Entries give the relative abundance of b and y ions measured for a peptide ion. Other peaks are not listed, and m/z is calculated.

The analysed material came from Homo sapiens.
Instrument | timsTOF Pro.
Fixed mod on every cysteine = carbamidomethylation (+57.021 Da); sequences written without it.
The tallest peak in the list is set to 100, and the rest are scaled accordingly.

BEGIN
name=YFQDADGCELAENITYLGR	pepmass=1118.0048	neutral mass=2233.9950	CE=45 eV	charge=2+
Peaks
345.224 <97.6> y3
439.198 <31.7> b3
508.288 <49.2> y4
554.225 <100.0> b4
609.336 <59.5> y5
625.262 <77.0> b5
722.420 <64.3> y6
740.289 <50.0> b6
965.505 <71.4> y8
1036.542 <69.8> y9
1086.383 <40.5> b9
1149.626 <49.2> y10
1270.505 <54.8> b11
END

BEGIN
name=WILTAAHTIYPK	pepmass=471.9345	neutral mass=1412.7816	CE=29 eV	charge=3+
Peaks
244.166 <82.8> y2
407.229 <68.1> y3
450.751 <100.0> y8 2+
501.274 <78.5> y9 2+
621.361 <64.6> y5
758.420 <48.3> y6
829.457 <68.1> y7
894.483 <51.7> b8
900.494 <74.1> y8
1001.541 <19.8> y9
END

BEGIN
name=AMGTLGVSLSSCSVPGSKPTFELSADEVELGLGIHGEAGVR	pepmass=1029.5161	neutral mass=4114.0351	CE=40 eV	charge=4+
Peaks
361.154 <99.0> b4
531.260 <69.6> b6
630.328 <92.1> b7
725.369 <100.0> y7
1262.656 <71.6> y24 2+
1383.209 <44.1> y27 2+
END

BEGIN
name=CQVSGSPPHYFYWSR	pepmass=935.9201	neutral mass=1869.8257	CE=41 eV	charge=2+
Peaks
289.096 <54.5> b2
388.165 <25.2> b3
475.197 <38.5> b4
611.294 <53.9> y4
619.250 <71.3> b6
758.362 <35.0> y5
813.356 <100.0> b8
921.425 <6.3> y6
950.415 <42.0> b9
1252.590 <35.0> y9
END

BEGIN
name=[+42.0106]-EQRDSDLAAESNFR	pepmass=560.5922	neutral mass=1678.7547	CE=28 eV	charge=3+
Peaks
387.157 <17.9> b6 2+
454.235 <100.0> y8 2+
571.247 <72.9> b4
658.279 <7.9> b5
773.306 <62.8> b6
794.379 <70.7> y7
886.390 <44.3> b7
907.463 <43.6> y8
END

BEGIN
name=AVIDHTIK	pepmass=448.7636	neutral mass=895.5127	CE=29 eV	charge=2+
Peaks
361.245 <51.8> y3
399.224 <44.2> b4
498.303 <51.3> y4
613.330 <100.0> y5
637.330 <47.7> b6
726.414 <99.5> y6
750.414 <40.1> b7
825.483 <71.0> y7
END

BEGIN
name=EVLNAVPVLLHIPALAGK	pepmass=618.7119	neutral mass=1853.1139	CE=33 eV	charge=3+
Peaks
456.245 <31.0> b4
556.345 <36.5> y6
566.366 <100.0> y11 2+
614.892 <63.5> y12 2+
664.427 <92.0> y13 2+
669.429 <19.8> y7
756.967 <58.7> y15 2+
806.488 <86.5> y8
919.572 <19.0> y9
1032.656 <46.8> y10
1228.778 <36.5> y12
1327.846 <48.4> y13
END

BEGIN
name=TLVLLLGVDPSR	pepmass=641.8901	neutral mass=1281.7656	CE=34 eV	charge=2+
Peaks
215.139 <82.0> b2
314.207 <37.6> b3
359.204 <40.2> y3
427.292 <62.4> b4
474.231 <30.4> y4
540.376 <38.1> b5
573.299 <42.8> y5
630.321 <94.3> y6
743.405 <100.0> y7
856.489 <84.0> y8
969.573 <35.6> y9
1068.641 <4.6> y10
END

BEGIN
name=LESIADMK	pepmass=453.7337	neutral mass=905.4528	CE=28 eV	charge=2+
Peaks
278.153 <66.0> y2
464.217 <100.0> y4
577.301 <76.3> y5
664.333 <55.7> y6
793.376 <79.4> y7
END

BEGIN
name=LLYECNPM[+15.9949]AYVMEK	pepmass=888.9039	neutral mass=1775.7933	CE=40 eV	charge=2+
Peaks
276.155 <77.1> y2
390.239 <55.0> b3
407.196 <27.5> y3
506.264 <64.9> y4
519.281 <55.0> b4
669.328 <55.0> y5
740.365 <100.0> y6
793.355 <19.8> b6
890.408 <64.9> b7
984.453 <49.6> y8
1108.480 <45.0> b9
1258.526 <70.2> y10
1550.632 <41.2> y12
END

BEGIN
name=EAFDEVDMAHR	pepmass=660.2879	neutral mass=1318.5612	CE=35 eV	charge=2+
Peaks
312.178 <57.8> y2
383.215 <43.1> y3
463.182 <52.4> b4
514.255 <40.9> y4
592.225 <39.6> b5
629.282 <36.5> y5
728.351 <100.0> y6
806.320 <28.4> b7
857.393 <21.3> y7
972.420 <27.6> y8
1119.489 <19.1> y9
1190.526 <14.7> y10
END

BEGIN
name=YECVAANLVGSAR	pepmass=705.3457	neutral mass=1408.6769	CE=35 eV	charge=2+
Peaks
293.113 <100.0> b2
390.210 <88.1> y4
453.144 <56.9> b3
602.362 <53.2> y6
623.249 <84.4> b5
716.405 <70.7> y7
787.442 <36.7> y8
858.479 <68.8> y9
957.548 <33.0> y10
1117.578 <44.9> y11
END